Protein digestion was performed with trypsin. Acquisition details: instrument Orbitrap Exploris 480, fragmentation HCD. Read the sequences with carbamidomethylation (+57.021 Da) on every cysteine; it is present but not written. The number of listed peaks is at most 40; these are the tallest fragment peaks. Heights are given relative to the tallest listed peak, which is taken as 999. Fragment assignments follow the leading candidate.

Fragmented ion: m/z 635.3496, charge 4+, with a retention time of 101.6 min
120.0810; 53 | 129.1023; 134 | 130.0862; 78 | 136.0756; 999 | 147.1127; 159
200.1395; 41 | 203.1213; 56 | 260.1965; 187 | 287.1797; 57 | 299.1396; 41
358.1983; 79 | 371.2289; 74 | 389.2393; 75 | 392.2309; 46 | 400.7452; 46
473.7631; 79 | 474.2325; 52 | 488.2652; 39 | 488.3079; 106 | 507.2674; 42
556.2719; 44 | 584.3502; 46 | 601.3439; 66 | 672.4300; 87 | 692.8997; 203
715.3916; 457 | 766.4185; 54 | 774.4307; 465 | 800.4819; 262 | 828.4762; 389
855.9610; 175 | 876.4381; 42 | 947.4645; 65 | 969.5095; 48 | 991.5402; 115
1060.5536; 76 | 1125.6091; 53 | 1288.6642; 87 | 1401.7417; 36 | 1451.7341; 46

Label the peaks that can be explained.
147.1127: y1 +K
260.1965: y2 +L
389.2393: y3 +E
488.3079: y4 +V
672.4300: y6 +AI
800.4819: y7 +Q
400.7452: y7 2+
692.8997: y12 2+
774.4307: y13 2+ +Y
855.9610: y14 2+ +Y
488.2652: b4
601.3439: b5 +I
715.3916: b6 +N
358.1983: b6 2+
828.4762: b7 +L
991.5402: b8 +Y
969.5095: b16 2+
129.1023: y1-H2O
130.0862: y1-NH3
371.2289: y3-H2O
392.2309: y7-NH3 2+
203.1213: a2
136.0756: imm Y

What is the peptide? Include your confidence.
1. MVRTINLYYNNRTVQAIVELK	99%